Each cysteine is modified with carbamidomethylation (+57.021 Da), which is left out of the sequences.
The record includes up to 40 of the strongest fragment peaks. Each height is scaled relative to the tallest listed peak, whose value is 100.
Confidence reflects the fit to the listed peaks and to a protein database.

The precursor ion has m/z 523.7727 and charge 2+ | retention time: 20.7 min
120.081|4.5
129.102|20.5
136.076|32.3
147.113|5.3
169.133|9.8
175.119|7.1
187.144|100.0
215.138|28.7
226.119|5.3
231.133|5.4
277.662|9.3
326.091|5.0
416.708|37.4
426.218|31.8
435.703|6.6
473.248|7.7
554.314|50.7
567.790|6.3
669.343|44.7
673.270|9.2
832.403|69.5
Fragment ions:
- 187.14: a2
- 832.40: y6
- 554.31: y4
- 669.34: y5
- 416.71: y6++
- 136.08: imm Y
- 426.22: y3
- 215.14: b2
- 277.66: y4++
- 473.25: y7++
- 175.12: y1
Ranked matches:
1) TLYDKHNR | 99%
Precursor mass error: +0.3 ppm
Explained intensity: 84%
Backbone bonds with an ion: 6 of 7
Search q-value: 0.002
Neutral mass: 1045.531 Da
Termini: one end was not made by the enzyme

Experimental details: Species listed for the study: Naja mossambica and Naja nigricincta nigricincta. Conditions of this sample: material: venom; extract: unstained SDS-PAGE, in-gel trypsin digestion; method: DDA re-run with precursor exclusion list. Digested with trypsin.